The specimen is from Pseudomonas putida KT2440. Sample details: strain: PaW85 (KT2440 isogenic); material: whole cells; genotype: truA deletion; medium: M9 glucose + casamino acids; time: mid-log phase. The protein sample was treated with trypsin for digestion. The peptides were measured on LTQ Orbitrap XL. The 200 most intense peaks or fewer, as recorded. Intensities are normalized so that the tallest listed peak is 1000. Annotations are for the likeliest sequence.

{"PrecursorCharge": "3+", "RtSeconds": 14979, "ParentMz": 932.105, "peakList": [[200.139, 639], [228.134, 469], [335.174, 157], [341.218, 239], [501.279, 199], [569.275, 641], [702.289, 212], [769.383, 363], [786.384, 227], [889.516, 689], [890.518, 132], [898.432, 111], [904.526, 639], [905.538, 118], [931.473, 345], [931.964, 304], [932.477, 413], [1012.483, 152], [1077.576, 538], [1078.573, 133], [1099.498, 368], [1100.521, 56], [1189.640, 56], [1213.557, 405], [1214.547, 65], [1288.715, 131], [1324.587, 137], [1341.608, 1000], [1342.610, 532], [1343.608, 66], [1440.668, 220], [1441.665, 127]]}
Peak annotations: 335.174: y3 +GMK | 569.275: y5 +SF | 769.383: y7 +SI | 898.432: y8 +E | 1012.483: y9 +N | 1099.498: y10 +S | 1213.557: y11 +N | 1341.608: y13 +GA | 1440.668: y14 +V | 228.134: b2 +NL | 341.218: b3 +L | 1324.587: y13-NH3 | 200.139: a2 | 1342.610: y13 M+1 | 1343.608: y13 M+2 | 1441.665: y14 M+1
Potential peptides: {"NLLDGTFSGSSFQVGANSNESISFGMK": "fairly high"}
Intensity explained: 57%
Bond coverage: 11 of 26
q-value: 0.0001
Protein: Flagellin (fliC, Q88ES5)
Residues: 136-162
Protein's organism: Pseudomonas putida
Measured neutral mass: 2793.293 Da
Order not shown by the fragments: N1-L2, D4-Q13, G15-A16, S21-I22, S23-F24, G25-K27